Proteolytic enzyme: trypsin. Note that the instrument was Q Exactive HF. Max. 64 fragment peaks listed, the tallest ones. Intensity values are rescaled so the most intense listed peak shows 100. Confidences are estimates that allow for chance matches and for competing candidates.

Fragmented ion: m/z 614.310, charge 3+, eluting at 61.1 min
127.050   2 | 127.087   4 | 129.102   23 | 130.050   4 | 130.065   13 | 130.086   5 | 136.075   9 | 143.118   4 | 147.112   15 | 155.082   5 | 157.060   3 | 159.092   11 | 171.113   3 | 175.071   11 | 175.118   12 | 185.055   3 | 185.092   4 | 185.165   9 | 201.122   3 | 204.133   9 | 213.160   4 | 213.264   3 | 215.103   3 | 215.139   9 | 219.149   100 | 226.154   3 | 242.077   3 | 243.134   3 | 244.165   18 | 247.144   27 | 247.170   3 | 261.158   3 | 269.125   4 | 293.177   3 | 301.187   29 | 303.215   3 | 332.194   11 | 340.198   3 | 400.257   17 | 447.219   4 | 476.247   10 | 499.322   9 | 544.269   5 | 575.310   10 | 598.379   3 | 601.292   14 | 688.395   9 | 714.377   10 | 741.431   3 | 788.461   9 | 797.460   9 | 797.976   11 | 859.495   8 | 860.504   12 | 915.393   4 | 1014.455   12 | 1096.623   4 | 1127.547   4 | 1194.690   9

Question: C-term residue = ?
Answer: K, that is, lysine.

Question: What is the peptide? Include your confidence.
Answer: VDDDQRWVILGPN(deam)GAGK
Confidence: 98%

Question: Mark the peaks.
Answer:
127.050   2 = unknown | 127.087   4 = unknown | 129.102   23 = y1-H2O | 130.050   4 = unknown | 130.065   13 = unknown | 130.086   5 = y1-NH3 | 136.075   9 = unknown | 143.118   4 = unknown | 147.112   15 = y1 | 155.082   5 = unknown | 157.060   3 = unknown | 159.092   11 = imm W | 171.113   3 = unknown | 175.071   11 = unknown | 175.118   12 = unknown | 185.055   3 = unknown | 185.092   4 = unknown | 185.165   9 = unknown | 201.122   3 = unknown | 204.133   9 = y2 | 213.160   4 = unknown | 213.264   3 = unknown | 215.103   3 = b2 | 215.139   9 = unknown | 219.149   100 = unknown | 226.154   3 = unknown | 242.077   3 = unknown | 243.134   3 = unknown | 244.165   18 = unknown | 247.144   27 = unknown | 247.170   3 = unknown | 261.158   3 = unknown | 269.125   4 = unknown | 293.177   3 = unknown | 301.187   29 = unknown | 303.215   3 = unknown | 332.194   11 = y4 | 340.198   3 = unknown | 400.257   17 = unknown | 447.219   4 = y5 | 476.247   10 = unknown | 499.322   9 = unknown | 544.269   5 = y6 | 575.310   10 = unknown | 598.379   3 = unknown | 601.292   14 = y7 | 688.395   9 = unknown | 714.377   10 = y8 | 741.431   3 = unknown | 788.461   9 = unknown | 797.460   9 = unknown | 797.976   11 = unknown | 859.495   8 = unknown | 860.504   12 = unknown | 915.393   4 = b7 | 1014.455   12 = b8 | 1096.623   4 = unknown | 1127.547   4 = b9 | 1194.690   9 = unknown

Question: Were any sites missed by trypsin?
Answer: It contains 1, located after R6.

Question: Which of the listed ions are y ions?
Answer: y1, y2, y4, y5, y6, y7 and y8.

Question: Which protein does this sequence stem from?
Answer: ABC transporter ATP-binding protein (NMQ05_08180, A0ACD4BAW6, Microbacterium maritypicum), residues 27 to 43; it is shared, with other genes numbering 1.